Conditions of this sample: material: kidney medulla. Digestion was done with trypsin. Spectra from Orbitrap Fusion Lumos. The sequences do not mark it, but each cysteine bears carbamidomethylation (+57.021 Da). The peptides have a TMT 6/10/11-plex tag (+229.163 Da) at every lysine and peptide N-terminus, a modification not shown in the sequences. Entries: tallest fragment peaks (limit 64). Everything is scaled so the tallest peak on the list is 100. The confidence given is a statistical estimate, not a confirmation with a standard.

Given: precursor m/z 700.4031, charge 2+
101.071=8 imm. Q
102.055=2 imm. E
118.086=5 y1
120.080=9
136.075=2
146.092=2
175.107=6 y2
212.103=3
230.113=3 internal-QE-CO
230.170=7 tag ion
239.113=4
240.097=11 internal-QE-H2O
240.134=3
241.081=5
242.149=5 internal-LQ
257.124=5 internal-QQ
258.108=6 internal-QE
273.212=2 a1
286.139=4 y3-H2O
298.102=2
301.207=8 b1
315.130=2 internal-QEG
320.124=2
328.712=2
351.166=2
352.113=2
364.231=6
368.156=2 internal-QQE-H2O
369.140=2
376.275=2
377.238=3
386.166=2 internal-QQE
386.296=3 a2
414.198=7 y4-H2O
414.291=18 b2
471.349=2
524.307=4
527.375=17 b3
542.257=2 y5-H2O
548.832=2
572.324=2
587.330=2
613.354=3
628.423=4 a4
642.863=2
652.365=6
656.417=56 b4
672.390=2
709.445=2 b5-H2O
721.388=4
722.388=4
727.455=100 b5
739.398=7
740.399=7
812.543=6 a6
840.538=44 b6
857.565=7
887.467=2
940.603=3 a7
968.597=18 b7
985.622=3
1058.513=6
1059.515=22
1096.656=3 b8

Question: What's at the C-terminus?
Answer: V (valine).

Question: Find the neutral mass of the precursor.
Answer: The expression (m/z − 1.00728) × 2 evaluates to 1398.792 Da.

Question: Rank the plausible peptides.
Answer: AILEALQQEGV
Probability correct: 99%
Other candidates: none close

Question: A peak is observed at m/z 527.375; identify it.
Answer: Ion: b3. m/z: 527.375. Corresponds to the first 3 residues (AIL), charge 1+.

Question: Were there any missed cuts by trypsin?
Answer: No missed cleavages.

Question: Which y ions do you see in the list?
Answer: y1 and y2.

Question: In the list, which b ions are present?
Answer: b1, b2, b3, b4, b5, b6, b7 and b8.